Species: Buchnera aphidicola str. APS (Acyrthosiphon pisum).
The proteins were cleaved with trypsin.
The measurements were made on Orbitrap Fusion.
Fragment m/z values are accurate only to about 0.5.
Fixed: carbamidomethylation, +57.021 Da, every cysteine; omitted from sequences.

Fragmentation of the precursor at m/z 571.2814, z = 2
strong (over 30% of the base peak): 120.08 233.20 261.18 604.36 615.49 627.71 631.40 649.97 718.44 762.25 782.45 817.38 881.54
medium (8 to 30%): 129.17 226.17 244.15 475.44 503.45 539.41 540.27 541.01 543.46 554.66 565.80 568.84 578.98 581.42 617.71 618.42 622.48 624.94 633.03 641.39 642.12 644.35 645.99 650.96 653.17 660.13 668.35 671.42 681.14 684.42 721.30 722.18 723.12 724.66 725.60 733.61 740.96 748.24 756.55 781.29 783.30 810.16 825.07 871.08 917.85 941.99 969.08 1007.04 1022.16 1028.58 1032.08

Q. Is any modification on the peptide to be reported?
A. Yes, it has oxidation on M9.

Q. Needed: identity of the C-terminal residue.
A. Lysine, written K.

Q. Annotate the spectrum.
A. immonium F = 120.08; y1-H2O+ = 129.17; a2+ = 233.20; b2+ = 261.18; y5+ = 539.41; y6+ = 668.35; y7+ = 782.45; y7+ isotope = 783.30; y8+ = 881.54; y9+ = 1028.58

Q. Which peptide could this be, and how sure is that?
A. IFVNEGSTM(ox)K [99%]

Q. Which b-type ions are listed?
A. b2.

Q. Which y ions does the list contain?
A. y5, y6, y7, y8 and y9.

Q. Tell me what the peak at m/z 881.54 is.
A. The peak at m/z 881.54 belongs to y8+, i.e. the last 8 residues (VNEGSTMK), charge 1+.

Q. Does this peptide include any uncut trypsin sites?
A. No, none.